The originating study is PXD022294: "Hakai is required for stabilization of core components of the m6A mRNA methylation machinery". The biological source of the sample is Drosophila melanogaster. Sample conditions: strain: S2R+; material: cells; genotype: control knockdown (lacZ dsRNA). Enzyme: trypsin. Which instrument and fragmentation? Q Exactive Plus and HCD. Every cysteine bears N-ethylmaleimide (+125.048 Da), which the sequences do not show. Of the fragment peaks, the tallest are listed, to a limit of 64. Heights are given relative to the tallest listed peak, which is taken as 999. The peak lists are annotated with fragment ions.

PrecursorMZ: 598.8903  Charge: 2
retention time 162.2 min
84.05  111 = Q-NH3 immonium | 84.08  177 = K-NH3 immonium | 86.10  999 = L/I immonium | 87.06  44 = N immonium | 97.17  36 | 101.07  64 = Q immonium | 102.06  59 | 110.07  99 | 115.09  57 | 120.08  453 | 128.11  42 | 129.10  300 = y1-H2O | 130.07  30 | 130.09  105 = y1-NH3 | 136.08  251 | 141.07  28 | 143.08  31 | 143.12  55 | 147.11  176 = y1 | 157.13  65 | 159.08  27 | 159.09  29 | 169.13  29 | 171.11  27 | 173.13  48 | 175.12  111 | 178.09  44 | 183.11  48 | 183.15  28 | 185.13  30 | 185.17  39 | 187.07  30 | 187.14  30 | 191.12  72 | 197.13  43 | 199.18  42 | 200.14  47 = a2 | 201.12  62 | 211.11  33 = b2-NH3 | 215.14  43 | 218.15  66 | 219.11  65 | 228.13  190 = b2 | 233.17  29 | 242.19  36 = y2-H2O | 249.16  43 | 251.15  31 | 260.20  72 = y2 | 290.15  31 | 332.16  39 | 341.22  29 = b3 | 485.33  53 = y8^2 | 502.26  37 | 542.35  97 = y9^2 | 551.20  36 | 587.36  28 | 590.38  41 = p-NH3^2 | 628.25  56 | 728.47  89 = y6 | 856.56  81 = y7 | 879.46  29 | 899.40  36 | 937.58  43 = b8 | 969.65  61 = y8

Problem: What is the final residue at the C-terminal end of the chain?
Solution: K (lysine).

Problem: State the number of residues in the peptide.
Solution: The peptide has 10 residues.

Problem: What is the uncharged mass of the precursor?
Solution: From (m/z − 1.00728) × 2 we get 1195.766 Da.

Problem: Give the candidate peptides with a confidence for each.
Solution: LNLKNLLQIK
Conf.: confident

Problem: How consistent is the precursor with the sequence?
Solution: That is an error of +0.7 ppm, since the calculated m/z is 598.8899.

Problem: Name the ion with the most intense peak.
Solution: m/z 86.10 is due to L/I immonium, that is, the immonium ion of leucine or isoleucine.

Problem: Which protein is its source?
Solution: leucine--tRNA ligase (LeuRS, Q8MRF8), residues 913 to 922 (shared; other genes: 1).